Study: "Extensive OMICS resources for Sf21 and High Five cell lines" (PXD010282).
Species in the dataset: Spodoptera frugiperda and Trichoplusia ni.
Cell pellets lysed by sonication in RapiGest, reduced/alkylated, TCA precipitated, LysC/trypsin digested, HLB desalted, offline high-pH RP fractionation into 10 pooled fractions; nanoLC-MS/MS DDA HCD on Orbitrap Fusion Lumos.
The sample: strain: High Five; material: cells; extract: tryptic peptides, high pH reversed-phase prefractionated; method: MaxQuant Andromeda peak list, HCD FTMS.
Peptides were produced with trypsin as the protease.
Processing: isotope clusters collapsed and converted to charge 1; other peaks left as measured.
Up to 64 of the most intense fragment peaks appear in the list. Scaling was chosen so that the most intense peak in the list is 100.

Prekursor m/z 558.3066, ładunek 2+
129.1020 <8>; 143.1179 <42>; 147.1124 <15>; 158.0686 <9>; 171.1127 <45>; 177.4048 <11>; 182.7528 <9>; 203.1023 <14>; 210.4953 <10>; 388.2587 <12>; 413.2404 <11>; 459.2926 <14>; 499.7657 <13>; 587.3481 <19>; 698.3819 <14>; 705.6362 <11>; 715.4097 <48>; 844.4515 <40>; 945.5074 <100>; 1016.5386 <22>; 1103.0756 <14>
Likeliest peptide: VATEQQALQK [99%]
Modified residues: none; Precursor mass error: +0.4 ppm; Share of listed intensity explained: 81%; Bonds covered: 8 of 9; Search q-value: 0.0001; Protein: Histone-lysine N-methyltransferase 2C-like (LOC113500809, A0A7E5W9Z4); Neutral mass: 1114.599 Da
Annotated peaks: 147.1124 -> y1, 388.2587 -> y3, 459.2926 -> y4, 587.3481 -> y5, 715.4097 -> y6, 844.4515 -> y7, 945.5074 -> y8, 1016.5386 -> y9, 171.1127 -> b2, 129.1020 -> y1-H2O, 698.3819 -> y6-NH3, 499.7657 -> y9-H2O²⁺, 143.1179 -> a2